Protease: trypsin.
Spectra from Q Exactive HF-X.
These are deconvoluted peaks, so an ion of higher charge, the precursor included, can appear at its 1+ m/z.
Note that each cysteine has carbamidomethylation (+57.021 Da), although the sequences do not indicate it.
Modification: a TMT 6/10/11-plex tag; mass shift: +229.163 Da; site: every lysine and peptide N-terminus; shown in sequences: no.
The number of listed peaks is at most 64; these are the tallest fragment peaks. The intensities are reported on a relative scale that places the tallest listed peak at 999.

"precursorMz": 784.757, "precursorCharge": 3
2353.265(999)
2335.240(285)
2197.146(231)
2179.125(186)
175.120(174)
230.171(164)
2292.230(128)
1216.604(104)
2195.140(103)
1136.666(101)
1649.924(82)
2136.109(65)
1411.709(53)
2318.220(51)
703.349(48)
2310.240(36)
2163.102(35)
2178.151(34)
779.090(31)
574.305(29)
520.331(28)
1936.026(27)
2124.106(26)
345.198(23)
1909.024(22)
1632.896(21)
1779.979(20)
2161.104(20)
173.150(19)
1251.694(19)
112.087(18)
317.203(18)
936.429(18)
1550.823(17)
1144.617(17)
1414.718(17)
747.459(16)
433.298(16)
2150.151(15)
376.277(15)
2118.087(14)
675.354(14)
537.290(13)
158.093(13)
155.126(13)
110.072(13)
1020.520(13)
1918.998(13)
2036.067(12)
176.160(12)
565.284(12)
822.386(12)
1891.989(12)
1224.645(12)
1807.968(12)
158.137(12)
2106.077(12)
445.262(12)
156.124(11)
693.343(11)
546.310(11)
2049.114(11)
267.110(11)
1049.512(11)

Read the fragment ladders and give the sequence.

The 3+ precursor ion, m/z 784.757, has neutral mass 2351.249 Da.

y ladder (C-terminus first), start = water + proton (19.018):
y1 175.120: +156.102 = R
y ion 1136.666: +961.546 = a gap that this step does not resolve
y ion 1251.694: +115.028 = D
y ion 1649.924: +398.230 = a gap that this step does not resolve
y ion 2036.067: +386.143 = a gap that this step does not resolve
Remaining mass between the last y ion and MH+: 316.19 = S with the terminal +229.16

With a proton (1.007) as the starting point, the b ladder from the N-terminus reads:
b1 317.203: +316.196 = S with the terminal +229.16
b2 445.262: +128.059 = Q
b3 574.305: +129.043 = E
b4 703.349: +129.044 = E
b ion 1216.604: +513.255 = a gap that this step does not resolve
b ion 1807.968: +591.364 = a gap that this step does not resolve
b ion 1936.026: +128.058 = Q
b ion 2049.114: +113.088 = L/I
b ion 2178.151: +129.037 = E
Last b -> MH+ - H2O (whole peptide): 156.09 = R

Sequence with mass gaps: SQEE[gap 398.230]D[gap 591.364]QLER. L is written for L/I.

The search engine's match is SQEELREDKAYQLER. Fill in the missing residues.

The gap of 398.230 is LRE, calculated 398.228.
The gap of 591.364 is K[+229.1629]AY, calculated 591.358.
Whole peptide: calculated 2351.249 Da, measured 2351.249.

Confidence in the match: 99%
Identified fragments: y1 = 175.120, whole tag = 230.171, b8 = 1216.604, y7 = 1136.666, y11 = 1649.924, b4 = 703.349, b14 = 2178.151, prec-NH3+++ = 779.090, b3 = 574.305, b12 = 1936.026, y11-NH3 = 1632.896, a11 = 1779.979, y8 = 1251.694, imm(R-NH3) = 112.087, b1 = 317.203, a14 = 2150.151, a4 = 675.354, y1-NH3 = 158.093, b12-NH3 = 1918.998, y14 = 2036.067, b11 = 1807.968, b2 = 445.262, a3 = 546.310, b13 = 2049.114